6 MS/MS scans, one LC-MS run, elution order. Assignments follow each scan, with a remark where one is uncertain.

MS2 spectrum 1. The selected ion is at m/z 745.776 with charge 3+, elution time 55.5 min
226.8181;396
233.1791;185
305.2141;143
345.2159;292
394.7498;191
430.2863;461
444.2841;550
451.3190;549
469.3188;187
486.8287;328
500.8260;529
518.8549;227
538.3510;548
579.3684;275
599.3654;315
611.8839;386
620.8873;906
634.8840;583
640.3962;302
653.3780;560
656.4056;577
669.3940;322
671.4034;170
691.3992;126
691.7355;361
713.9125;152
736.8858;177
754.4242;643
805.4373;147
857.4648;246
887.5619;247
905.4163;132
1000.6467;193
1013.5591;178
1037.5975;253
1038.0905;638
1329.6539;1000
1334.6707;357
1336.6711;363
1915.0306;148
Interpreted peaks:
mz,ion
451.32,y1+ +K[TMTpro]
671.40,y3+ +GY
857.46,y5+ +GQ[Deamidated]
1013.56,y7+ +GV
469.32,b3++ +[TMTpro]-K[TMTpro]TV
518.85,b4++ +V
611.88,b6++ +AD
640.40,b7++ +G
305.21,whole tag
Candidate: [TMTpro]-K[TMTpro]TVVADGVGQ[Deamidated]GYK[TMTpro]
Chance of being right: 98%
Modified residues: a TMTpro tag on the N-terminus, a TMTpro tag on K1, deamidation on Q10 and a TMTpro tag on K13; Matched intensity: 17%; Observed mass: 2234.306 Da

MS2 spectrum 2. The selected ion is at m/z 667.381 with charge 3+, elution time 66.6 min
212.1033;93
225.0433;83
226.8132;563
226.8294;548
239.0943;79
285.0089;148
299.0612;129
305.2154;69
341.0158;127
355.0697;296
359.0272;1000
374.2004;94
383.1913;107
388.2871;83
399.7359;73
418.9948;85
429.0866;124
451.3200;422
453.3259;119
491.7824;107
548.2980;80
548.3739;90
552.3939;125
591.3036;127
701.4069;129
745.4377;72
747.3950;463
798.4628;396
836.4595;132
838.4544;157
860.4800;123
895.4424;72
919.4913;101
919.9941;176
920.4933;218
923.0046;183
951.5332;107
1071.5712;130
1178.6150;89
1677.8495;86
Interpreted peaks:
mz,ion
451.32,y1+ +K[TMTpro]
701.41,y3+ +SY
798.46,y4+ +P
399.74,y4++
591.30,b3+ +[TMTpro]-N[Deamidated]GN
747.40,b5+ +VG
860.48,b6+ +I
1071.57,b9-H2O+
305.22,whole tag
Candidate: [TMTpro]-N[Deamidated]GNVGIGATIPSYK[TMTpro]
Chance of being right: 80%
Lower-ranked matches: [TMTpro]-NGN[Deamidated]VGIGATIPSYK[TMTpro] 10%
Protein's organism: Bdellovibrio bacteriovorus; Observed mass: 1999.121 Da

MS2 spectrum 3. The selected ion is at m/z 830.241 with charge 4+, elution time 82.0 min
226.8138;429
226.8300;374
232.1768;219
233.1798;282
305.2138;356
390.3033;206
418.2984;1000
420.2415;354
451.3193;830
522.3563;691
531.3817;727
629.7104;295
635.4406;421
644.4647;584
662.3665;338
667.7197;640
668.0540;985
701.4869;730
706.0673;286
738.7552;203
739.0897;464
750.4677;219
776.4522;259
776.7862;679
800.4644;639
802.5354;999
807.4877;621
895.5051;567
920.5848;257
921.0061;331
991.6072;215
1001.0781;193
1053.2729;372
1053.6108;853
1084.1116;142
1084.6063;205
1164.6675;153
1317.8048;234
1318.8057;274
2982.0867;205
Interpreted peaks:
mz,ion
451.32,y1+ +K[TMTpro]
522.36,y2+ +A
635.44,y3+ +L
750.47,y4+ +D
807.49,y5+ +G
991.61,y7+ +AL
1317.80,y10+ +NVL
420.24,b1+ +[TMTpro]-D
662.37,b3+ +IE
1001.08,b9++
667.72,b9+++
738.76,b11+++ +NV
776.45,b12+++ +L
305.21,whole tag
668.05,b9+++ isotope
739.09,b11+++ isotope
776.79,b12+++ isotope
1318.81,y10+ isotope
Candidate: [TMTpro]-DIEPDK[TMTpro]FK[TMTpro]N[Deamidated]NVLALGDLAK[TMTpro]
Chance of being right: 90%
Modified residues: a TMTpro tag on the N-terminus, a TMTpro tag on K6, a TMTpro tag on K8, deamidation on N9 and a TMTpro tag on K19; Matched intensity: 45%; Observed mass: 3316.935 Da

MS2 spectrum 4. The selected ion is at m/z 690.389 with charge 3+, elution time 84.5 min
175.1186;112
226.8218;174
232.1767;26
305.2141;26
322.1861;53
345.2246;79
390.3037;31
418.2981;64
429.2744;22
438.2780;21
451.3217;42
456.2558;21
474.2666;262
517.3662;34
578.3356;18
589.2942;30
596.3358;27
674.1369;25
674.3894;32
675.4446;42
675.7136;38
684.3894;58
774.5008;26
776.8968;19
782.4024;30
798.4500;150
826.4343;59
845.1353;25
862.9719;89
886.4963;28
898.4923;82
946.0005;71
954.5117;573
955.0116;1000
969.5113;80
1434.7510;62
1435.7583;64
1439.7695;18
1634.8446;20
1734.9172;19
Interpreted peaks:
mz,ion
175.12,y1+ +R
345.22,y3+ +AV
474.27,y4+ +E
776.90,y15++
826.43,y16++ +V
418.30,b1+ +[TMTpro]-I
517.37,b2+ +V
774.50,b5+ +TGV
456.26,y4-H2O+
589.29,y11-NH3++
1634.84,y16-NH3+
390.30,a1+
684.39,precursor-H2O+++
305.21,whole tag
Candidate: [TMTpro]-IVTGVTASQALLDEAVR with a sodium ion in place of a proton (+21.982 Da); the site is not settled
Chance of being right: 40%
Observed mass: 2068.145 Da

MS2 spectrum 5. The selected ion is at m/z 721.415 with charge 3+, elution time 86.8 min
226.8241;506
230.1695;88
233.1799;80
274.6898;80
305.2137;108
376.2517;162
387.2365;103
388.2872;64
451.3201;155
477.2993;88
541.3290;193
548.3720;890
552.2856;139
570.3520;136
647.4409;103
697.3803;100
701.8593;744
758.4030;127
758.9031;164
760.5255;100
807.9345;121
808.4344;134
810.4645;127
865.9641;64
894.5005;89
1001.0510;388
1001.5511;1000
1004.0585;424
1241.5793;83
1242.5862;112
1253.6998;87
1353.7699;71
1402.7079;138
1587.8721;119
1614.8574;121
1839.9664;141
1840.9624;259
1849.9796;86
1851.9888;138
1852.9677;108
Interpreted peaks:
mz,ion
451.32,y1+ +K[TMTpro]
548.37,y2+ +P
274.69,y2++
647.44,y3+ +V
760.53,y4+ +I
1253.70,y9+
376.25,b1+ +[TMTpro]-A
477.30,b2+ +T
697.38,b4+ +YG
810.46,b5+ +I
1402.71,b11+
1614.86,b13+ +IV
305.21,whole tag
Candidate: [TMTpro]-ATYGIVGDALDIVPK[TMTpro] and a sodium ion in place of a proton (+21.982 Da), position not fixed by the fragments
Chance of being right: 90%
Protein's organism: Bdellovibrio bacteriovorus; Observed mass: 2161.223 Da

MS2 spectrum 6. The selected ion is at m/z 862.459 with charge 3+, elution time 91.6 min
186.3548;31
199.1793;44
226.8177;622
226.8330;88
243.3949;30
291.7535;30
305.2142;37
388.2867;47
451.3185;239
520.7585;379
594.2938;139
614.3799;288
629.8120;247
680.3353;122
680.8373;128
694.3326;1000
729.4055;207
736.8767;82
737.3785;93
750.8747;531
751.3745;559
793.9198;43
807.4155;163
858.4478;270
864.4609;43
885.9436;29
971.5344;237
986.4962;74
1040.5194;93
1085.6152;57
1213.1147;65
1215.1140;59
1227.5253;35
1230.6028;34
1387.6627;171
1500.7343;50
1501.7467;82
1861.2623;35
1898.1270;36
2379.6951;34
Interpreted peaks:
mz,ion
451.32,y1+ +K[TMTpro]
614.38,y2+ +Y
729.41,y3+ +D
858.45,y4+ +E
971.53,y5+ +L
1040.52,b6+
520.76,b6++
594.29,b7++ +F
629.81,b8++ +A
1387.66,b9+ +E
694.33,b9++
1500.73,b10+ +L
750.87,b10++
807.42,b11++ +L
305.21,whole tag
751.37,b10++ isotope
1501.75,b10+ isotope
Candidate: [TMTpro]-RGFEMDFAELLLEDYK[TMTpro] as its M+1 isotope
Chance of being right: 99%
Modified residues: a TMTpro tag on the N-terminus and a TMTpro tag on K16; Matched intensity: 72%; Observed mass: 2584.355 Da (M+1 peak)

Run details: Digestion protease: trypsin. Instrument: Orbitrap Fusion Lumos.